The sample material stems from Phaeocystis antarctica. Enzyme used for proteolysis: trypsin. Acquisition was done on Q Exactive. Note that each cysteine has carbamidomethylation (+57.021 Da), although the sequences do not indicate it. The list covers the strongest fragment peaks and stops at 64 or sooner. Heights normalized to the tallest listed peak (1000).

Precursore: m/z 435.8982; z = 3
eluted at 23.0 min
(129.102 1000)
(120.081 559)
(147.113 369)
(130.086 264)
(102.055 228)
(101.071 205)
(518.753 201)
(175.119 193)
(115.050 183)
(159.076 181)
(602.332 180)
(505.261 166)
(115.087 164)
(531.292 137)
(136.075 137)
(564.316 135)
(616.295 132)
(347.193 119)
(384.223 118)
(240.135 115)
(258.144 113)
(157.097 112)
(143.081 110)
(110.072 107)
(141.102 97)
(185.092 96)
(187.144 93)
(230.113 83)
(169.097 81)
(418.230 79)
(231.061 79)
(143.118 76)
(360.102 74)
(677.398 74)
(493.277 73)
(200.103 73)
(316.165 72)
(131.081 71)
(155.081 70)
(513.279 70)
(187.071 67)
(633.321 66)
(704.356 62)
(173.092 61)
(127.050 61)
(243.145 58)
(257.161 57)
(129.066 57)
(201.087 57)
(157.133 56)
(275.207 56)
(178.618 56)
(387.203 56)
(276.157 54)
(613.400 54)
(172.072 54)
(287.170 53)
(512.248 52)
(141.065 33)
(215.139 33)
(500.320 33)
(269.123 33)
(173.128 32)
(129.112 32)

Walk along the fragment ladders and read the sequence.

Precursor neutral mass is 1304.673 Da (m/z 435.8982, charge state 3+).

y series read C-terminus first; origin at water plus a proton (19.018):
y1 147.113: +128.095 = K
y2 276.157: +129.044 = E
y3 347.193: +71.036 = A
y4 418.230: +71.037 = A
y5 505.261: +87.031 = S
y6 633.321: +128.060 = Q
y7 704.356: +71.035 = A
Final y -> MH+: 601.32 = a stretch of undetermined residues

b ions read from the N-terminal end; the starting point is a proton (1.007):
b(n) 287.170: +286.163 = a stretch of undetermined residues
b(n) 384.223: +97.053 = P
b(n) 531.292: +147.069 = F
b(n) 602.332: +71.040 = A

The steps fix [286.163]PFAAQSAAEK, where a mass stands for residues that they leave open.

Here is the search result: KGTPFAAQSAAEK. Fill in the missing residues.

286.163 Da is KGT, whose residues add up to 286.164.
The whole peptide comes to 1304.672 Da, against 1304.673 measured.

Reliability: firm, 99%
Labelled peaks:
  101.071 immonium Q
  102.055 immonium E
  120.081 immonium F
  129.102 y1-H2O
  130.086 y1-NH3
  147.113 y1
  169.097 b2-NH3
  230.113 SAA internal
  258.144 y2-H2O
  276.157 y2
  287.170 b3
  316.165 PFA internal
  347.193 y3
  384.223 b4
  387.203 PFAA internal
  418.230 y4
  505.261 y5
  513.279 b5-H2O
  531.292 b5
  602.332 b6
  616.295 y6-NH3
  633.321 y6
  704.356 y7